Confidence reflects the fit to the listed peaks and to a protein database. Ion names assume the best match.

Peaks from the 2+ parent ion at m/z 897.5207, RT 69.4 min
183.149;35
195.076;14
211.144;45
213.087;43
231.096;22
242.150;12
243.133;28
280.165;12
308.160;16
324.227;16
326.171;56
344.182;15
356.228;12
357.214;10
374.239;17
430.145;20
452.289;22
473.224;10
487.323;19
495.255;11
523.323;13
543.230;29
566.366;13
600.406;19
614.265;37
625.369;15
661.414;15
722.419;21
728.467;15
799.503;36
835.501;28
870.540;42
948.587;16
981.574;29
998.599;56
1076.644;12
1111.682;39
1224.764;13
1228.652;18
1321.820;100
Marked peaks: y3 +QVK = 374.239, y4 +L = 487.323, y5 +L = 600.406, y6 +Q = 728.467, y7 +A = 799.503, y8 +A = 870.540, y9 +Q = 998.599, y10 +I = 1111.682, y11 +L = 1224.764, y12 +P = 1321.820, y12²⁺ = 661.414, b2 +ET = 231.096, b3 +L = 344.182, b4 +E = 473.224, y3-H2O = 356.228, y3-NH3 = 357.214, y9-NH3 = 981.574, b2-H2O = 213.087, b3-H2O = 326.171, int PL-CO = 183.149, int PL = 211.144, int IQ = 242.150, int LE = 243.133, int PLI = 324.227, int PLIQ = 452.289, int PLIQA = 523.323
ID: ETLEPLIQAAQLLQVK
Reliability: confident, 99%
Elemental formula: C81H140N20O25; Monoisotopic mass: 1793.0299 Da; Intensity explained: 74%; Backbone bonds with an ion: 12 of 15; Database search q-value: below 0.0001; Protein: Unconventional myosin-Va (Myo5a, Q99104); Location: 1740-1755; Protein's organism: Mus musculus; Precursor neutral mass: 1793.027 Da; Residues whose order the peaks leave open: E1-T2, Q14-K16

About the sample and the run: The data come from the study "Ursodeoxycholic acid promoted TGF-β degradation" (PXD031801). This one is from Mus musculus. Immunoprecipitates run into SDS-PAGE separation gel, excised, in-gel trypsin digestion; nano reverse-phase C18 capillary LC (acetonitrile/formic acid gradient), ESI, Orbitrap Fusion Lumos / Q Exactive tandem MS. Protease used: trypsin. Acquired on Orbitrap Fusion Lumos with HCD.